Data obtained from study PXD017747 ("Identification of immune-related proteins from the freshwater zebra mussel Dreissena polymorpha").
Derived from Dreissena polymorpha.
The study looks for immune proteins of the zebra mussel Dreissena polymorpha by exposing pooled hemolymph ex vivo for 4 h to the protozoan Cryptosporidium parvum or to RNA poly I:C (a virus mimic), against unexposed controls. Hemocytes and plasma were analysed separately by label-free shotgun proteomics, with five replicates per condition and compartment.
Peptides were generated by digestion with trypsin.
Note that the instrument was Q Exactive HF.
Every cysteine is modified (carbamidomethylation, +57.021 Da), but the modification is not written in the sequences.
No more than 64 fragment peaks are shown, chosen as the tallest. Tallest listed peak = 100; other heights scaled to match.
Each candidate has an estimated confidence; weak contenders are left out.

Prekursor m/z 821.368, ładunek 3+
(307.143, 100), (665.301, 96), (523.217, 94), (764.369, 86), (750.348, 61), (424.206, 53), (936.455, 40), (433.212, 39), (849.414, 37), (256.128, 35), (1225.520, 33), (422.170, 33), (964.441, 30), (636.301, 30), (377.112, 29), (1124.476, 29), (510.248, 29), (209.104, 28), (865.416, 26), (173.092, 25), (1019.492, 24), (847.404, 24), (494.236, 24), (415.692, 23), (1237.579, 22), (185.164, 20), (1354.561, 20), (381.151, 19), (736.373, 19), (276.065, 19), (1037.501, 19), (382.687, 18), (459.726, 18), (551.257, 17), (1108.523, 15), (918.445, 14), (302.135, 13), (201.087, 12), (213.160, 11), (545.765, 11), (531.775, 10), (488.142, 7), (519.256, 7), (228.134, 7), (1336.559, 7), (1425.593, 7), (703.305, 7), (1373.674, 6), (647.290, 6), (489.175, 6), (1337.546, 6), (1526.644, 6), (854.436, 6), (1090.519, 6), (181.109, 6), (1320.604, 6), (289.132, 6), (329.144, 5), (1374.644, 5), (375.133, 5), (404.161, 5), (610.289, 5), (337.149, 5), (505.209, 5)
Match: HAGDLGNVTATAETCDVNITDCK
Confidence: 0.99
Next best: none
Formula: C98H160N30O40S2 | Calculated mass: 2461.0850 Da | Bonds covered: 19 of 22 | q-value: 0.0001 | From protein: Superoxide dismutase [Cu-Zn] (DPMN_042836, A0A9D4CZC2) | Protein positions: 81-103
Fragment annotation:
(307.143, 100) = y2, (665.301, 96) = b7, (523.217, 94) = y4, (764.369, 86) = b8, (750.348, 61) = y6, (424.206, 53) = b9-18^2, (936.455, 40) = b10, (433.212, 39) = b9^2, (849.414, 37) = y7, (256.128, 35) = unknown, (1225.520, 33) = y10, (422.170, 33) = y3, (964.441, 30) = y8, (636.301, 30) = y5, (377.112, 29) = int. TCD, (1124.476, 29) = y9, (510.248, 29) = b11-18^2, (209.104, 28) = b2, (865.416, 26) = b9, (173.092, 25) = int. TA, (1019.492, 24) = b11-18, (847.404, 24) = b9-18, (494.236, 24) = b5, (415.692, 23) = unknown, (1237.579, 22) = b13, (185.164, 20) = unknown, (1354.561, 20) = y11, (381.151, 19) = b4, (736.373, 19) = a8, (276.065, 19) = int. CD, (1037.501, 19) = b11, (382.687, 18) = b8^2, (459.726, 18) = b10-18^2, (551.257, 17) = b6, (1108.523, 15) = unknown, (918.445, 14) = b10-18, (302.135, 13) = int. TAE, (201.087, 12) = int. AE, (213.160, 11) = unknown, (545.765, 11) = b12-18^2, (531.775, 10) = unknown, (488.142, 7) = unknown, (519.256, 7) = b11^2, (228.134, 7) = int. NI, (1336.559, 7) = y11-18, (1425.593, 7) = y12, (703.305, 7) = unknown, (1373.674, 6) = unknown, (647.290, 6) = b7-18, (489.175, 6) = int. CDVN, (1337.546, 6) = y11-17, (1526.644, 6) = y13, (854.436, 6) = unknown, (1090.519, 6) = b12-18, (181.109, 6) = a2, (1320.604, 6) = unknown, (289.132, 6) = y2-18, (329.144, 5) = int. DVN, (1374.644, 5) = unknown, (375.133, 5) = int. CDV, (404.161, 5) = y3-18, (610.289, 5) = b13-18^2, (337.149, 5) = unknown, (505.209, 5) = y4-18